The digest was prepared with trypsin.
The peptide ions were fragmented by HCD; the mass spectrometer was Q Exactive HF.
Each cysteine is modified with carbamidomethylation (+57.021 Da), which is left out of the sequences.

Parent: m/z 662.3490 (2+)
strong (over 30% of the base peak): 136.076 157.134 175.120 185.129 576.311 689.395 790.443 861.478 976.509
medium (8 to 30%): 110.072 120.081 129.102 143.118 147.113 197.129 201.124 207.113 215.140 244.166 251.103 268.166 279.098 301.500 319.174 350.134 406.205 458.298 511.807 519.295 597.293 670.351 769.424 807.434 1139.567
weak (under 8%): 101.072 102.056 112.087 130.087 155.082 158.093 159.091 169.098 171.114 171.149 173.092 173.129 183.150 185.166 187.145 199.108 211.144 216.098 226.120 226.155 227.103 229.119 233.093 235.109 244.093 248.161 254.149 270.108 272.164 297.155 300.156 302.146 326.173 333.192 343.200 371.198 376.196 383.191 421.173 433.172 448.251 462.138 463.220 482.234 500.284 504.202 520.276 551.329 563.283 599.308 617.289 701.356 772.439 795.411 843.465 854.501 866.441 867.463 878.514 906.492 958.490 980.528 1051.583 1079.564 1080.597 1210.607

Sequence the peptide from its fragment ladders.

Precursor m/z = 662.3490, charge = 2+, neutral mass = 1322.683 Da.

The y series goes from the C-terminus, and its starting value is water plus a proton (19.018):
y1 175.120: +156.102 = R
y3 319.174: +144.054 = a gap (could be G + S, in either order)
y4 406.205: +87.031 = S
y5 519.295: +113.090 = L/I
y6 576.311: +57.016 = G
y7 689.395: +113.084 = L/I
y8 790.443: +101.048 = T
y9 861.478: +71.035 = A
y10 976.509: +115.031 = D
y11 1139.567: +163.058 = Y
y12 1210.607: +71.040 = A
From the last y ion to the intact peptide (MH+): 113.08 = L/I

b ladder as read from the N-terminus, with a proton (1.007) as the base:
b2 185.129: +184.122 = a gap (could be A + L/I, in either order)
b4 463.220: +278.091 = a gap (could be D + Y, or F + M, or M + M(+15.99), in either order)

These steps get as far as LAYDATLGLS<144.054>R, leaving the gaps open. Any L could be I.

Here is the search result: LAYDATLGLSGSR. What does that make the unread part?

- GS: calculated 144.053, observed 144.054
Its calculated mass is 1322.683 Da, and the precursor gives 1322.683.

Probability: 99%
Ion assignments: 175.12 -> y1; 319.17 -> y3; 406.21 -> y4; 519.30 -> y5; 576.31 -> y6; 689.40 -> y7; 790.44 -> y8; 861.48 -> y9; 976.51 -> y10; 1139.57 -> y11; 1210.61 -> y12; 185.13 -> b2; 463.22 -> b4; 158.09 -> y1-NH3; 302.15 -> y3-NH3; 772.44 -> y8-H2O; 843.47 -> y9-H2O; 958.49 -> y10-H2O; 597.29 -> y12-NH3^2; 617.29 -> b6-H2O; 157.13 -> a2; 143.12 -> internal LG-CO; 155.08 -> internal AT-H2O; 171.11 -> internal LG; 173.09 -> internal AT; 173.13 -> internal LS-CO; 187.15 -> internal TL-CO; 197.13 -> internal TL-H2O; 201.12 -> internal LS; 207.11 -> internal AY-CO; 215.14 -> internal TL; 235.11 -> internal AY; 251.10 -> internal YD-CO; 279.10 -> internal YD; 343.20 -> internal ATLG; 350.13 -> internal AYD; 421.17 -> internal AYDA; 112.09 -> immonium R-NH3; 136.08 -> immonium Y